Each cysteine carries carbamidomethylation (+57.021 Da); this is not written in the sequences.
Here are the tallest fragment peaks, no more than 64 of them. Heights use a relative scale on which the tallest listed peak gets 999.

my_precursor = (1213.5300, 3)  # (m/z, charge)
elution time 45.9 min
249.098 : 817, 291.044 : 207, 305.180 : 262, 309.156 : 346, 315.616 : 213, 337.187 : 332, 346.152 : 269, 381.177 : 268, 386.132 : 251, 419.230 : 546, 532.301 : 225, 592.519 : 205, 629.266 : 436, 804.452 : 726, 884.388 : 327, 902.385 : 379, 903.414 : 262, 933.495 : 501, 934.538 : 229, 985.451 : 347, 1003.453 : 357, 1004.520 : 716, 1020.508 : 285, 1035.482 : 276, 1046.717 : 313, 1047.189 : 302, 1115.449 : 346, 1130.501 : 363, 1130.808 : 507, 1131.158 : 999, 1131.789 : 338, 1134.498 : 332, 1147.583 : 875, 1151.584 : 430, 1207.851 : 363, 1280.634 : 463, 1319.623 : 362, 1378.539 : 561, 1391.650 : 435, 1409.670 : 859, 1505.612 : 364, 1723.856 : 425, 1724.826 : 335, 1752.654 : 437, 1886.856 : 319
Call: (-17.03)-QHPPADSSVTMEDMNEYSNIEEFAEGSKINASK (0.99)
Modifications: cyclisation to pyroglutamate on the N-terminus; Chemical formula: C153H232N40O59S2; Matched intensity: 58%; Source protein: Heterogeneous nuclear ribonucleoprotein D-like (HNRNPDL, O14979); Position in protein: 110-142; Taxon: Homo sapiens; Neutral mass: 3637.568 Da; Residues the ladder does not order: Q1-H2, P4-D6, S7-V9, E12-D13, M14-E16, S18-I20, G26-K28, A31-K33
Assignments:
249.098 : 817 [b2], 291.044 : 207 [?], 305.180 : 262 [y3], 309.156 : 346 [?], 315.616 : 213 [?], 337.187 : 332 [?], 346.152 : 269 [b3], 381.177 : 268 [int(PPAD)], 386.132 : 251 [?], 419.230 : 546 [y4], 532.301 : 225 [y5], 592.519 : 205 [?], 629.266 : 436 [b6], 804.452 : 726 [y8], 884.388 : 327 [b9-18], 902.385 : 379 [b9], 903.414 : 262 [?], 933.495 : 501 [y9], 934.538 : 229 [?], 985.451 : 347 [b10-18], 1003.453 : 357 [b10], 1004.520 : 716 [y10], 1020.508 : 285 [?], 1035.482 : 276 [?], 1046.717 : 313 [?], 1047.189 : 302 [?], 1115.449 : 346 [b20(2+)], 1130.501 : 363 [?], 1130.808 : 507 [?], 1131.158 : 999 [?], 1131.789 : 338 [?], 1134.498 : 332 [b11], 1147.583 : 875 [?], 1151.584 : 430 [y11], 1207.851 : 363 [parent-17(3+)], 1280.634 : 463 [y12], 1319.623 : 362 [?], 1378.539 : 561 [b13], 1391.650 : 435 [y13-18], 1409.670 : 859 [y13], 1505.612 : 364 [?], 1723.856 : 425 [y16], 1724.826 : 335 [?], 1752.654 : 437 [b16], 1886.856 : 319 [?]

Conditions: The sample was obtained from Homo sapiens. Digestion enzyme: trypsin.